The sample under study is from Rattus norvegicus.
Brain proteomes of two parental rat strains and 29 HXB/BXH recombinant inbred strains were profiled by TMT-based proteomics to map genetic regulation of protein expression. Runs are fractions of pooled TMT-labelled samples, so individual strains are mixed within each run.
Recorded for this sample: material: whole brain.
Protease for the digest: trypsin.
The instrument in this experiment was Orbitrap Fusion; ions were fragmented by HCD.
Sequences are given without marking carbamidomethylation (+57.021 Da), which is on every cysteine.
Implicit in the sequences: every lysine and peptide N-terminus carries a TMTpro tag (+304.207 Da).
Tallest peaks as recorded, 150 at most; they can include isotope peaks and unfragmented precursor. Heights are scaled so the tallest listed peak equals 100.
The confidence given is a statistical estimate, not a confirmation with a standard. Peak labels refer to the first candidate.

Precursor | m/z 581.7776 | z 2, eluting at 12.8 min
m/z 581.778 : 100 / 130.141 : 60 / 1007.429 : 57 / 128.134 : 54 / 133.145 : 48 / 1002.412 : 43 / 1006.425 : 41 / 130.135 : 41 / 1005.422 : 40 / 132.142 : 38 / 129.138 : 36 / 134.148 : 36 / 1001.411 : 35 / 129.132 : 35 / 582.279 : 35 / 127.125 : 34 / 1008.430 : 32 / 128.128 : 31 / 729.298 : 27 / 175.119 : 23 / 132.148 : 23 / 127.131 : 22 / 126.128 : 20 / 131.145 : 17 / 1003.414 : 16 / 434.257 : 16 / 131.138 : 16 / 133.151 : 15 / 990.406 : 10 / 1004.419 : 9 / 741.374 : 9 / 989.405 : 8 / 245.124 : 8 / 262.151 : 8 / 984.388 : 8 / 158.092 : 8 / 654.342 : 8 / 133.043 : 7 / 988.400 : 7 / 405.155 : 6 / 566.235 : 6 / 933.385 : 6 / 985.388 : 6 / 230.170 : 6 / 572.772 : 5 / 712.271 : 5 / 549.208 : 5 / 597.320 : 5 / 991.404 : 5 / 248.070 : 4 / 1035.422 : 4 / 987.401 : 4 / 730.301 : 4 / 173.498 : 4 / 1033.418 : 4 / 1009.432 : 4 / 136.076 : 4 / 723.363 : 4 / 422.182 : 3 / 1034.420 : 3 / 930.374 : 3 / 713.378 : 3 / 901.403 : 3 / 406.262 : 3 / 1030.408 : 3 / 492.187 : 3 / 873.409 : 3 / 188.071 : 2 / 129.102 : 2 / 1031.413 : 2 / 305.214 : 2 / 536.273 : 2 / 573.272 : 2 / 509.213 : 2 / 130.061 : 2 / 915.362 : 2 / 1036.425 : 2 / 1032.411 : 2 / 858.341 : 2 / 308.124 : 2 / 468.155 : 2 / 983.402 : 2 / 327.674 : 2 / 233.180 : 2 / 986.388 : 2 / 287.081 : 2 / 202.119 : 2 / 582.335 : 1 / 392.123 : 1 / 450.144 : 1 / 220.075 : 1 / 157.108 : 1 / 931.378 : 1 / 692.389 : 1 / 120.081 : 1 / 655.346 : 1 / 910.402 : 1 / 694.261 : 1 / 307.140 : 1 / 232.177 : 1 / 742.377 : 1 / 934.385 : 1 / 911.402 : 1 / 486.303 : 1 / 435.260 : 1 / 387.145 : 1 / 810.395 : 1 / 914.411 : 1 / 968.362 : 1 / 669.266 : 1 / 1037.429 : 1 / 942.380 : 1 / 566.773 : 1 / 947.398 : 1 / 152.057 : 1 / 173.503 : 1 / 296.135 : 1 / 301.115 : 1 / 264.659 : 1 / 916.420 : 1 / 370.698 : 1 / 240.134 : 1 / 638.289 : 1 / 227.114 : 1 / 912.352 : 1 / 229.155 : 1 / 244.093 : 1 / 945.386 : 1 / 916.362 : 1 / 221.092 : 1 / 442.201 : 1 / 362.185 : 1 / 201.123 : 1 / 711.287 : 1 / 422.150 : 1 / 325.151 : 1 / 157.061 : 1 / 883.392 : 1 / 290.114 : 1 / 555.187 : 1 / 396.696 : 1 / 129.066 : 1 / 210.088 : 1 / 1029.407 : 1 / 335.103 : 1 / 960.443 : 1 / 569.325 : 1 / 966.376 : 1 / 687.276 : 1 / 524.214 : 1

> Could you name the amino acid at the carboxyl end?
Arginine (R)

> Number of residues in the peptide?
7 residues in total.

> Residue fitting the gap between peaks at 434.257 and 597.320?
Gap: 163.063 | Match: tyrosine (Y) | Residue mass: 163.063

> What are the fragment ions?
175.119 y1 +R, 262.151 y2 +S, 422.182 y3 +C, 509.213 y4 +S, 566.235 y5 +G, 729.298 y6 +Y, 434.257 b1 +E, 597.320 b2 +Y, 654.342 b3 +G, 741.374 b4 +S, 901.403 b5 +C, 157.108 y1-H2O, 158.092 y1-NH3, 245.124 y2-NH3, 405.155 y3-NH3, 492.187 y4-NH3, 549.208 y5-NH3, 711.287 y6-H2O, 712.271 y6-NH3, 723.363 b4-H2O, 883.392 b5-H2O, 406.262 a1, 569.325 a2, 713.378 a4, 873.409 a5, 572.772 precursor-H2O^2, 581.778 precursor^2, 290.114 int(YGS-H2O), 308.124 int(YGS), 335.103 int(SCS), 392.123 int(GSCS), 468.155 int(YGSC), 133.043 immonium C(cam), 136.076 immonium Y, 305.214 whole tag, 126.128 reporter, 127.125 reporter, 127.131 reporter, 128.128 reporter, 128.134 reporter, 129.132 reporter, 129.138 reporter, 130.135 reporter, 130.141 reporter, 131.138 reporter, 131.145 reporter, 132.142 reporter, 132.148 reporter, 133.145 reporter, 133.151 reporter, 134.148 reporter, 435.260 b1 M+1, 573.272 precursor-H2O^2 M+1, 582.279 precursor^2 M+1, 655.346 b3 M+1, 730.301 y6 M+1, 742.377 b4 M+1

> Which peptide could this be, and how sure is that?
EYGSCSR (0.99)

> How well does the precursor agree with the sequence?
Calculated m/z: 581.7777; error: -0.2 ppm.

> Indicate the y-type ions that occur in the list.
y1, y2, y3, y4, y5 and y6.